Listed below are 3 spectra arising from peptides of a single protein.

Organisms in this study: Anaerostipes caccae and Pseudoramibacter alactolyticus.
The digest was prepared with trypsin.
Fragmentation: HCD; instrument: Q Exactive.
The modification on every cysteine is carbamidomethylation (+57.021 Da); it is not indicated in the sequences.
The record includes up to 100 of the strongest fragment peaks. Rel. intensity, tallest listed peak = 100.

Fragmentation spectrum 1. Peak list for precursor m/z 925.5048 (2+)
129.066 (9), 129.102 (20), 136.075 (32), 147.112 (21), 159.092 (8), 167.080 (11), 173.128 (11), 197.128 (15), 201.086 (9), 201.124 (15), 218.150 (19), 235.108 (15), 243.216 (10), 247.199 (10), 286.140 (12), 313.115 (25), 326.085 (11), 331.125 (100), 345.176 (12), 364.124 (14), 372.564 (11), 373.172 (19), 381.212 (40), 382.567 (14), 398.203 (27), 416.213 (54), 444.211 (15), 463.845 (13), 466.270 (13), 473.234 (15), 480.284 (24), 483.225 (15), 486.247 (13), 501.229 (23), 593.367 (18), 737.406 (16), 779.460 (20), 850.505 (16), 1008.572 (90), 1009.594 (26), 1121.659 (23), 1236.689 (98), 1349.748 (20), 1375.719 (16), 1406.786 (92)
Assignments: 147.11 y1 +K, 218.15 y2 +A, 381.21 y3 +Y, 480.28 y4 +V, 593.37 y5 +L, 779.46 y7 +SV, 850.51 y8 +A, 1008.57 y10 +GT, 1121.66 y11 +L, 1236.69 y12 +D, 1349.75 y13 +I, 1406.79 y14 +G, 129.07 b2 +AG, 331.13 b4 +SD, 444.21 b5 +I, 501.23 b6 +G, 129.10 y1-H2O, 201.12 y2-NH3, 313.12 b4-H2O, 483.23 b6-H2O, 416.21 a5, 473.23 a6, 235.11 internal YA, 286.14 internal DIG, 373.17 internal GSDI, 136.08 imm(Y)
Proposed sequence: AGSDIGIDLGTASVLVYAK
Probability: 0.99

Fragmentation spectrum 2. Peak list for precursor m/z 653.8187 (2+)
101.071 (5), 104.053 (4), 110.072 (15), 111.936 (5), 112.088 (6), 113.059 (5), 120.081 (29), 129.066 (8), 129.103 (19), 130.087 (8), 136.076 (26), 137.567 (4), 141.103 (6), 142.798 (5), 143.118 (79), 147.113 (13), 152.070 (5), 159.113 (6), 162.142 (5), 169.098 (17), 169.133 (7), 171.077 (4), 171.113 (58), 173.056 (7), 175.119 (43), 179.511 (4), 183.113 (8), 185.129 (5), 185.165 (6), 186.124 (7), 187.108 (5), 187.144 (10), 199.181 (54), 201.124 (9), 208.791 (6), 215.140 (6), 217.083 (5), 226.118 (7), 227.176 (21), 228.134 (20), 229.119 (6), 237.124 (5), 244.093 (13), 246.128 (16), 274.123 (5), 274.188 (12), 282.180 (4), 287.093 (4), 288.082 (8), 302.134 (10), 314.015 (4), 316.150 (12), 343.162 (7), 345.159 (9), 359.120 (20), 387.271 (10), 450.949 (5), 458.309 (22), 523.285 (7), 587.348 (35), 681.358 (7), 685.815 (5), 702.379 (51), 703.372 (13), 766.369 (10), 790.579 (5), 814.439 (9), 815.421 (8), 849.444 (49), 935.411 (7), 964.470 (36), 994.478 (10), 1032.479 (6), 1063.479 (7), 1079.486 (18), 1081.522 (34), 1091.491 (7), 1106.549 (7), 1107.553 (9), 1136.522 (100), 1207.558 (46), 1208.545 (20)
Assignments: 175.12 y1 +R, 274.19 y2 +V, 387.27 y3 +I, 458.31 y4 +A, 587.35 y5 +E, 702.38 y6 +D, 849.44 y7 +F, 964.47 y8 +D, 1136.52 y10 +GD, 1207.56 y11 +A, 171.11 b2 +VA, 228.13 b3 +G, 343.16 b4 +D, 143.12 a2, 101.07 internal AG-CO, 129.07 internal AG, 173.06 internal GD, 185.13 internal AI, 244.09 internal AGD, 288.08 internal GDD, 359.12 internal AGDD, 112.09 imm(R-NH3), 120.08 imm(F)
Proposed sequence: VAGDDFDEAIVR
Probability: 0.99

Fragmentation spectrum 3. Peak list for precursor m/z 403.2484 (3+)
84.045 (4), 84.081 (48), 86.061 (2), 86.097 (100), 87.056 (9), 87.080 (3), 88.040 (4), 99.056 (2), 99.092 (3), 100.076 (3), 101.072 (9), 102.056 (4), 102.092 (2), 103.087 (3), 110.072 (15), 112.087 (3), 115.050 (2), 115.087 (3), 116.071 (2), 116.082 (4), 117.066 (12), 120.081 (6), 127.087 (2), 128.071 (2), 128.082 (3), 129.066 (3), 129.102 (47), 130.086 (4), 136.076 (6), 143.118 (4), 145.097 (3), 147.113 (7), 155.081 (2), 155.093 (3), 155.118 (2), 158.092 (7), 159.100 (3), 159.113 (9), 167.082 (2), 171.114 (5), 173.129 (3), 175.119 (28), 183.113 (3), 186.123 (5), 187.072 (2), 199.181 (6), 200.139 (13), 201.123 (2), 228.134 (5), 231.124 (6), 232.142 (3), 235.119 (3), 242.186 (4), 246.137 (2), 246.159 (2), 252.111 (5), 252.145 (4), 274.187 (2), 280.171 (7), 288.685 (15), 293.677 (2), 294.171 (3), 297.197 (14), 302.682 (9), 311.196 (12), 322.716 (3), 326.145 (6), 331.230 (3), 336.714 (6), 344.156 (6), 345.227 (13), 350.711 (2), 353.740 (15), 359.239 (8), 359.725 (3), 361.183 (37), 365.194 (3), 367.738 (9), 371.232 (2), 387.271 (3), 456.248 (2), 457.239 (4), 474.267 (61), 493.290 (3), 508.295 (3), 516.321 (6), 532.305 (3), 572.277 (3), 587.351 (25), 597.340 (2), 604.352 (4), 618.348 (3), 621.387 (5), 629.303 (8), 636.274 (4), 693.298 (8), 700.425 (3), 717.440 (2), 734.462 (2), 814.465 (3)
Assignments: 175.12 y1 +R, 361.18 y3 +GE, 474.27 y4 +I, 587.35 y5 +L, 129.10 b2++ +KK, 508.30 b4 +HN, 621.39 b5 +L, 311.20 b5++, 734.46 b6 +L, 367.74 b6++, 158.09 y1-NH3, 344.16 y3-NH3, 457.24 y4-NH3, 246.14 b4-NH3++, 604.35 b5-NH3, 302.68 b5-NH3++, 717.44 b6-NH3, 143.12 internal IG-CO, 171.11 internal IG, 187.07 internal GE, 200.14 internal NL-CO, 228.13 internal NL, 252.11 internal HN, 365.19 internal HNL, 493.29 internal KHNL, 84.05 imm(E-H2O), 84.08 imm(K-NH3), 86.10 imm(L/I), 87.06 imm(N), 102.06 imm(E), 110.07 imm(H), 112.09 imm(R-NH3)
Proposed sequence: KKHNLLIGER
Probability: 0.99

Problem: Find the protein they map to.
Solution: Cell shape-determining protein MreB (mreB, B0MHP8, Anaerostipes caccae).

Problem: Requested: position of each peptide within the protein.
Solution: AGSDIGIDLGTASVLVYAK (2-20), VAGDDFDEAIVR (178-189), KKHNLLIGER (193-202).

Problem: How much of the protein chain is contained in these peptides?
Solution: Coverage: 41 of 334 residues, 12%.